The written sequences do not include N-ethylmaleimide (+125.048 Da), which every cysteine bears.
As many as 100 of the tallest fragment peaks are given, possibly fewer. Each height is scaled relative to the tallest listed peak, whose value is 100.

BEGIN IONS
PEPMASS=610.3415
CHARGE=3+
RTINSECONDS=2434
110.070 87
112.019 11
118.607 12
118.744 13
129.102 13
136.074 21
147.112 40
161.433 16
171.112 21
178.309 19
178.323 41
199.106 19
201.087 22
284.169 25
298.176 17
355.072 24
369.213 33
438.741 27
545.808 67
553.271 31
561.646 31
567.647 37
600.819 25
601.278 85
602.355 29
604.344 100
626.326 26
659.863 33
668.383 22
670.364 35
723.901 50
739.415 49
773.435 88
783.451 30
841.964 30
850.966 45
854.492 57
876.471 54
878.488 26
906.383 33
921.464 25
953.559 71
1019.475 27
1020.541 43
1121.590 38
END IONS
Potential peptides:
1. RLNTAGGLAVHLDQVHK: 99%
Modified residues: none
Chemical formula: C79H133N27O23
Theoretical neutral mass: 1828.0068 Da
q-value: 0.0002
Neutral mass: 1828.003 Da
Residues whose order the peaks leave open: R1-G7
Matched peaks: prec-H2O+++ 604.344, b15++ 773.435, immonium H 110.070, b10+ 953.559, b11++ 545.808, b9+ 854.492, y7+ 876.471, b14++ 723.901, y6+ 739.415, y1+ 147.112, b7+ 670.364, b13++ 659.863, b16++ 841.964, b8+ 783.451, b12++ 602.355, y7++ 438.741, y5+ 626.326, y2+ 284.169, int(GL) 171.112, b6-H2O++ 298.176, y1-H2O+ 129.102

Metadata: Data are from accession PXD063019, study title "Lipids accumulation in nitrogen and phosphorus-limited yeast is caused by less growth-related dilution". Species in the dataset: Yarrowia lipolytica and Rhodotorula toruloides. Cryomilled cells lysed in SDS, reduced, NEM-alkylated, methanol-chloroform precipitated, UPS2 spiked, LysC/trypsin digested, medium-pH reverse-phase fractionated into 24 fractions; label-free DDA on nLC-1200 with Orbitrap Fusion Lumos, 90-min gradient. Sample details: strain: IFO0880; material: cells; method: label-free data-dependent acquisition, Orbitrap Fusion Lumos. Cleaved with trypsin. Ion dissociation was performed by HCD.